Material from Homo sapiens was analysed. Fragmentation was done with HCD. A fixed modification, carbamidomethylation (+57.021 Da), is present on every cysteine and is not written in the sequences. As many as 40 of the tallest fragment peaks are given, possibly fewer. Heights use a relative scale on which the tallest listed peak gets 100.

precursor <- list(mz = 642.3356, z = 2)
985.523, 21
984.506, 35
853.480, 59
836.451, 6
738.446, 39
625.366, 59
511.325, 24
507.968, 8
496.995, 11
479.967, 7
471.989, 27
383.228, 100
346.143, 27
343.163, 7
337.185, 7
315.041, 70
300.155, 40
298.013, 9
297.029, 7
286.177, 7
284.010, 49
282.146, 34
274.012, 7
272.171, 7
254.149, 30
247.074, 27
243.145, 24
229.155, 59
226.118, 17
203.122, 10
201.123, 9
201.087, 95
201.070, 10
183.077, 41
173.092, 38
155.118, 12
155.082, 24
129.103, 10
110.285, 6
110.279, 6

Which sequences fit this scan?
EAVMDINKPGPL
Certainty: firm

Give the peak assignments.
155.082	PG internal
173.092	a2
183.077	b2-H2O
201.087	b2
229.155	y2
243.145	NK internal
247.074	MD internal
282.146	b3-H2O
286.177	y3
300.155	b3
343.163	DIN internal
346.143	VMD internal
383.228	y4
511.325	y5
625.366	y6
738.446	y7
836.451	y8-NH3
853.480	y8

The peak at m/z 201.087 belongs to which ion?
The annotation at m/z 201.087 is b2, which stands for the first 2 residues (EA), charge 1+.